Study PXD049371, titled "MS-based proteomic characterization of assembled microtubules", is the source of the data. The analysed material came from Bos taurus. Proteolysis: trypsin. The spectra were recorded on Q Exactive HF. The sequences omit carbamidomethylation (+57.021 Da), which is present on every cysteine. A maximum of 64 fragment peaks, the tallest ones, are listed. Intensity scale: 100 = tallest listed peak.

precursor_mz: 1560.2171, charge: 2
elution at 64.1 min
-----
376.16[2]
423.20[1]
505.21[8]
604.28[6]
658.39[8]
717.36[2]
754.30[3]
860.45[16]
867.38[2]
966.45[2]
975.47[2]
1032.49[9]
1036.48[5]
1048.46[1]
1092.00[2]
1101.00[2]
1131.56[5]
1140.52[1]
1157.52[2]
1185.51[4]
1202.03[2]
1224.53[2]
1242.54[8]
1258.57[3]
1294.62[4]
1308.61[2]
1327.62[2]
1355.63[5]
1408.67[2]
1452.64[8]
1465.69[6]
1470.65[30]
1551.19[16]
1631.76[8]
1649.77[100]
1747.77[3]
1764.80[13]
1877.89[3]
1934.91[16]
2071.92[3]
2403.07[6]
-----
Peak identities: 376.16 -> b2; 423.20 -> internal HGID; 505.21 -> b3; 604.28 -> b4; 658.39 -> y5; 717.36 -> b5; 860.45 -> y7; 975.47 -> y8; 1032.49 -> y9; 1036.48 -> y19(2+); 1048.46 -> b8; 1092.00 -> y20-H2O(2+); 1101.00 -> y20(2+); 1131.56 -> y10; 1157.52 -> a9; 1185.51 -> b9; 1202.03 -> y22(2+); 1224.53 -> b10-H2O; 1242.54 -> b10; 1258.57 -> y23(2+); 1294.62 -> y11; 1327.62 -> a11; 1355.63 -> b11; 1408.67 -> y12; 1452.64 -> b12-H2O; 1465.69 -> y13; 1470.65 -> b12; 1631.76 -> y15-H2O; 1649.77 -> y15; 1747.77 -> y16-NH3; 1764.80 -> y16; 1877.89 -> y17; 1934.91 -> y18; 2403.07 -> y22
Putative IDs:
#1 [+42.0106]-FWEVISDEHGIDPSGNYVGDSDLQLER	85%
PTMs: acetylation on the N-terminus
Chemical formula: C137H199N35O49
Calculated mass: 3118.4156 Da
Error: +1.3 ppm
Bonds covered: 18 of 26
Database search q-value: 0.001
Source protein: Tubulin beta-3 chain (TUBB3, Q2T9S0)
Organism: Bos taurus
Precursor neutral mass: 3118.420 Da